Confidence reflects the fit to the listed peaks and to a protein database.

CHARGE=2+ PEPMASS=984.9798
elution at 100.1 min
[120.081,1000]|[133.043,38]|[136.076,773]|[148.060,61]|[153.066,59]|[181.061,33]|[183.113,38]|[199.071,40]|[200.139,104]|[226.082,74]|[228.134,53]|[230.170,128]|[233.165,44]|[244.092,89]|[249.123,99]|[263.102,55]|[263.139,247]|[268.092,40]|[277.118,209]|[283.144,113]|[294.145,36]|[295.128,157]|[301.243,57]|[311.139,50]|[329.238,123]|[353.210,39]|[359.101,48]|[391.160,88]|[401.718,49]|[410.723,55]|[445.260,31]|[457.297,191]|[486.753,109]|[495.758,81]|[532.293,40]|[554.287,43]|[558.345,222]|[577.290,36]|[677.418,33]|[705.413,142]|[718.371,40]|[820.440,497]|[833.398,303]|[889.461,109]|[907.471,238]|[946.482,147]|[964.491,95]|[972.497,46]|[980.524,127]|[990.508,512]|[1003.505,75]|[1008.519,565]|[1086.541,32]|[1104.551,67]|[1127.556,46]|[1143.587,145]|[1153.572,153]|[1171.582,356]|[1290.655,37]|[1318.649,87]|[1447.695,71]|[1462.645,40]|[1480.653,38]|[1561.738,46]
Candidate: [TMT6plex]-VQTFDSTYFENIFE (confidence 99%)
Modifications: a TMT 6/10/11-plex tag on the N-terminus
Matched intensity: 77%
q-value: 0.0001
Protein: Eukaryotic translation initiation factor 3 subunit I (eIF3i, O02195)
Neutral mass: 1967.945 Da
Order not shown by the fragments: none
Peak identities: 120.081 is immonium F, 136.076 is immonium Y, 148.060 is y1, 200.139 is internal NI-CO, 226.082 is internal EN-H2O, 228.134 is internal NI, 230.170 is whole tag, 244.092 is internal EN, 249.123 is internal TF, 263.102 is internal FD, 277.118 is y2-H2O, 283.144 is internal YF-CO, 295.128 is y2, 301.243 is a1, 311.139 is internal YF, 329.238 is b1, 391.160 is internal FEN, 457.297 is b2, 558.345 is b3, 677.418 is a4, 705.413 is b4, 820.440 is b5, 889.461 is b6-H2O, 907.471 is b6, 980.524 is a7, 990.508 is b7-H2O, 1008.519 is b7, 1143.587 is a8, 1153.572 is b8-H2O, 1171.582 is b8, 1290.655 is a9, 1318.649 is b9, 1447.695 is b10, 1561.738 is b11

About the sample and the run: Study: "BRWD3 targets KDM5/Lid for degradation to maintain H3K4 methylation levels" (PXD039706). The sample material stems from Drosophila melanogaster. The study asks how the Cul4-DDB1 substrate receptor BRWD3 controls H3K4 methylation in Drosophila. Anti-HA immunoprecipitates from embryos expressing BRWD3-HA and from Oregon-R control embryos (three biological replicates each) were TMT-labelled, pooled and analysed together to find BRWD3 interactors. Conditions of this sample: material: embryos; time: 18-24 h after egg laying; extract: anti-HA immunoprecipitation; mixed conditions: BRWD3-HA IP and Oregon-R control IP, 3 replicates each. Proteins were digested with trypsin. Measured on Orbitrap Fusion (HCD).